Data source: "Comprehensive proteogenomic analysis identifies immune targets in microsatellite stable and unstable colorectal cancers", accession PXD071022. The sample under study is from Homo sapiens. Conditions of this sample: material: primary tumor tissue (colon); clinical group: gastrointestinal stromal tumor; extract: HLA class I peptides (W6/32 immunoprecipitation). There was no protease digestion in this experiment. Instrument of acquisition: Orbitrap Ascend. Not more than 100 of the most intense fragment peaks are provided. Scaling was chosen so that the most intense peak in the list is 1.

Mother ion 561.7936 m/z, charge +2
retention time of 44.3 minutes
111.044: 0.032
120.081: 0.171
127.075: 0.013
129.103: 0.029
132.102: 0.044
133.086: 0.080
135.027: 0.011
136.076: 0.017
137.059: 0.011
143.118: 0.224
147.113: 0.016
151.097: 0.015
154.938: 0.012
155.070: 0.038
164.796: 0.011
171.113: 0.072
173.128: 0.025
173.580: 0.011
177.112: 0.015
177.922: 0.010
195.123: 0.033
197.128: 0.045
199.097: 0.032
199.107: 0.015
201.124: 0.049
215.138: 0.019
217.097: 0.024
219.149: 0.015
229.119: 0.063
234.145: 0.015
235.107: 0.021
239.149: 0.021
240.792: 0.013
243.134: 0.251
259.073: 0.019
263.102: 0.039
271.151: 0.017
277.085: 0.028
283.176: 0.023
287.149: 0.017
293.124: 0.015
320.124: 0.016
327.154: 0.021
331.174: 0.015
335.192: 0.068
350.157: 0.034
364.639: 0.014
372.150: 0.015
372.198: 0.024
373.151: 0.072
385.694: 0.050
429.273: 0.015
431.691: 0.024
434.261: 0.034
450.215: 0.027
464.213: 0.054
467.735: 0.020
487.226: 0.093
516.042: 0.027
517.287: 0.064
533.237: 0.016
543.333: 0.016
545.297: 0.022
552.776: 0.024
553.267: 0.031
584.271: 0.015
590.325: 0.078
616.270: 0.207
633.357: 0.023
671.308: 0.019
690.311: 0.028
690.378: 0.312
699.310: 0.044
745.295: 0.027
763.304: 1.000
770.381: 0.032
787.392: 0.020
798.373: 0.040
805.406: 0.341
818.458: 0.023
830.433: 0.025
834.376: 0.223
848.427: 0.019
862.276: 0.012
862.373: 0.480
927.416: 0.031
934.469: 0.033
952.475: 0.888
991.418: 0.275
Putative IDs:
1) AVFDGAQVTSK, 0.99
Modified residues: none
Theoretical neutral mass: 1121.5717 Da
Precursor mass error: +0.9 ppm
Explained intensity: 36%
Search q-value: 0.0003
Protein: Tumor protein p53-inducible protein 11 (TP53I11, O14683)
Residues: 90-100
Taxon: Homo sapiens
Measured neutral mass: 1121.573 Da
Residues whose order the peaks leave open: A1-V2, A6-Q7
Fragment assignments: 952.475 [y9] | 805.406 [y8] | 690.378 [y7] | 143.118 [a2] | 120.081 [imm(F)] | 171.113 [b2] | 335.192 [y3] | 434.261 [y4] | 934.469 [y9-H2O] | 770.381 [b8-H2O] | 129.103 [y1-H2O] | 633.357 [y6] | 545.297 [y5-NH3] | 467.735 [y9-H2O 2+] | 787.392 [y8-H2O] | 320.124 [FDG internal] | 147.113 [y1] | 234.145 [y2] | 372.150 [DGAQ internal]
Likely interfering peptide: RNTDEM[+15.9949]VEL (2+), giving 132.102 [y1] | 271.151 [b2] | 372.198 [b3] | 487.226 [b4] | 616.270 [b5] | 763.304 [b6] | 862.373 [b7] | 991.418 [b8]